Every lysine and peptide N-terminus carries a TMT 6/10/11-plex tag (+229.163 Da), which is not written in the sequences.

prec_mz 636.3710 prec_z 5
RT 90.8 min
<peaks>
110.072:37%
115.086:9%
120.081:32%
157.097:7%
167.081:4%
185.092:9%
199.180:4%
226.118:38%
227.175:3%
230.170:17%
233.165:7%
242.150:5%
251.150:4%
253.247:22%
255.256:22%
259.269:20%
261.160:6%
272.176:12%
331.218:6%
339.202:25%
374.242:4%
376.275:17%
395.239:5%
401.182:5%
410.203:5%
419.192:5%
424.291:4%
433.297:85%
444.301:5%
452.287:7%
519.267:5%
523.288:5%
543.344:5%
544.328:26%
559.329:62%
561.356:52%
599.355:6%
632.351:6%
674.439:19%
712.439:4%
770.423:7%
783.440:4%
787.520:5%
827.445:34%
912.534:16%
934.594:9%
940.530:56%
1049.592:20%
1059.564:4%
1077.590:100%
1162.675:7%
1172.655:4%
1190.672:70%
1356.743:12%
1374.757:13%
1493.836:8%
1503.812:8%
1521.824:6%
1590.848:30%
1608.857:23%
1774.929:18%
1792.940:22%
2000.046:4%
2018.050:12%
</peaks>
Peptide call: TIDPNGLHLPSFSPSPQLIFIIQGK
Certainty: firm
Competing matches: none close
PTMs: only the fixed ones
Cleavages seen: 19 of 24
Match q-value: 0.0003
Observed mass: 3176.819 Da
Fragment ions: 376.275 is y1, 433.297 is y2, 561.356 is y3, 674.439 is y4, 787.520 is y5, 934.594 is y6, 331.218 is b1, 444.301 is b2, 559.329 is b3, 770.423 is b5, 827.445 is b6, 940.530 is b7, 1077.590 is b8, 1190.672 is b9, 1374.757 is b11, 1521.824 is b12, 1608.857 is b13, 1792.940 is b15, 2018.050 is b17, 543.344 is y3-H2O, 544.328 is y3-NH3, 1172.655 is b9-H2O, 1356.743 is b11-H2O, 1503.812 is b12-H2O, 1590.848 is b13-H2O, 1774.929 is b15-H2O, 2000.046 is b17-H2O, 912.534 is a7, 1049.592 is a8, 1162.675 is a9, 1493.836 is a12, 157.097 is PS-CO internal, 167.081 is PS-H2O internal, 185.092 is PS internal, 199.180 is LI-CO internal, 226.118 is PQ internal, 227.175 is LI internal, 233.165 is IF-CO internal, 242.150 is QL internal, 251.150 is LH internal, 261.160 is IF internal, 339.202 is PQL internal, 374.242 is LIF internal, 410.203 is PSPQ internal, 419.192 is PSFS internal, 452.287 is PQLI internal, 519.267 is PNGLH internal, 523.288 is PSPQL internal, 599.355 is PQLIF internal, 632.351 is PNGLHL internal, 712.439 is PQLIFI internal, 110.072 is immonium H, 120.081 is immonium F, 230.170 is cleaved tag

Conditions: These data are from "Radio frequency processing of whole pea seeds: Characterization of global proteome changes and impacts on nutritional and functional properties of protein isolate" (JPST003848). Taxon: Lathyrus oleraceus subsp. oleraceus. Conditions of this sample: material: seed protein isolate. Digestion protease: trypsin. Instrument for these spectra: Q Exactive.